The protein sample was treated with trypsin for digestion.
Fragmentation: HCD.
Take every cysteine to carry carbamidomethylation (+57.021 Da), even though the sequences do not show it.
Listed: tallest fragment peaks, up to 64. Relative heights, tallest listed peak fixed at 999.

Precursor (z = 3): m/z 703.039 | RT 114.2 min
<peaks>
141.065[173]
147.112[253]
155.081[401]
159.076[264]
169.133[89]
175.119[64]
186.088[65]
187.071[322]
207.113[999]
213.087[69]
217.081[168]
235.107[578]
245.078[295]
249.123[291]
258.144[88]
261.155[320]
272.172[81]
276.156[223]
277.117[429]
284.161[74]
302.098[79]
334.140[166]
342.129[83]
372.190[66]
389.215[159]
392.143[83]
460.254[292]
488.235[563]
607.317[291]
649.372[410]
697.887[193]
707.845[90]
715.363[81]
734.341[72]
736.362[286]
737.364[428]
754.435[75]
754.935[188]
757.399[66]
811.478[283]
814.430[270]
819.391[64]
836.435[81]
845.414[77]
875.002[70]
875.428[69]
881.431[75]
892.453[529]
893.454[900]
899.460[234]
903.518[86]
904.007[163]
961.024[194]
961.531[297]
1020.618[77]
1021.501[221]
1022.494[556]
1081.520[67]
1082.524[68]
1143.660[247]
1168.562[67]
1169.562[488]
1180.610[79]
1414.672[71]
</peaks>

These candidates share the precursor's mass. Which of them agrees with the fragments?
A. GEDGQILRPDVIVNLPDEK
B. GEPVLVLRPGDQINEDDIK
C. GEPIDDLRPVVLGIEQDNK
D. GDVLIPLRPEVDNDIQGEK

Choose A, GEDGQILRPDVIVNLPDEK. Matches among the b and y ions: 14 for A, 3 for B, 4 for C and 2 for D.

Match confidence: 0.99
Peak annotations: 488.235 (y4); 187.071 (b2); 961.531 (y17++ M+1); 814.430 (y7); 159.076 (a2); 147.112 (y1); 276.156 (y2); 961.024 (y17++); 697.887 (y12++); 258.144 (y2-H2O); 903.518 (y16++); 342.129 (PDE internal); 715.363 (y6); 302.098 (b3); 1180.610 (b11); 754.435 (y13++); 875.002 (y15++); 1082.524 (b10 M+1); 1081.520 (b10)
Likely co-fragmented peptide: SFFEGVEFAQGGK, charge 2, m/z 701.84; its peaks: 235.107 (b2); 261.155 (y3); 389.215 (y4); 460.254 (y5); 607.317 (y6); 736.362 (y7); 892.453 (y9); 1021.501 (y10); 1168.562 (y11)